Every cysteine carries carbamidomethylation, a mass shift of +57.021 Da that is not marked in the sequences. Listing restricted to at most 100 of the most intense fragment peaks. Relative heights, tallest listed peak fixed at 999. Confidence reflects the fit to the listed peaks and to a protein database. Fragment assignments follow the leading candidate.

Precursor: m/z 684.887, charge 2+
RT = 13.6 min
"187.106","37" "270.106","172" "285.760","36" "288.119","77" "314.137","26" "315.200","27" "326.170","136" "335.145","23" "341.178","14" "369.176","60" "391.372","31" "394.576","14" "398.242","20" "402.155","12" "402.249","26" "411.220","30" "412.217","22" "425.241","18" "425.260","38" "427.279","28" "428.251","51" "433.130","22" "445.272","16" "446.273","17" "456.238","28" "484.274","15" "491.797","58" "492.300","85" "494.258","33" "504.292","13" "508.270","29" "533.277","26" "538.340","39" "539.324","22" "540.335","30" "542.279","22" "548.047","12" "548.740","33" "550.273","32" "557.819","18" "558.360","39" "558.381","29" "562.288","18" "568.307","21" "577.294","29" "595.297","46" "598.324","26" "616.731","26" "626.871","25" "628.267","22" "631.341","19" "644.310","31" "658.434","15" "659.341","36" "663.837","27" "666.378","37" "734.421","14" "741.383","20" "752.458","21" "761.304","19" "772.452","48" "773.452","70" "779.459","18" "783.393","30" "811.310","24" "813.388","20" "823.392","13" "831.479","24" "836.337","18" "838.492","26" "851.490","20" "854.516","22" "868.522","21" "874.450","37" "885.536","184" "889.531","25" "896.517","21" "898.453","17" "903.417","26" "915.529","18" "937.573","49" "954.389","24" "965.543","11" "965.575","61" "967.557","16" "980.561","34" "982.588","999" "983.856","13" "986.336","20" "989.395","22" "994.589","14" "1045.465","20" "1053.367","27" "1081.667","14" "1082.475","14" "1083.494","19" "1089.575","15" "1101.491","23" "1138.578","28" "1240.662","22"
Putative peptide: no reliable match
Observed mass: 1367.759 Da

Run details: In terms of species, the sample is from Mus musculus. The sample: material: sperm; genotype: wild type; extract: urea lysate, trypsin digest. The sample was digested using trypsin. Analysis was carried out on timsTOF Pro.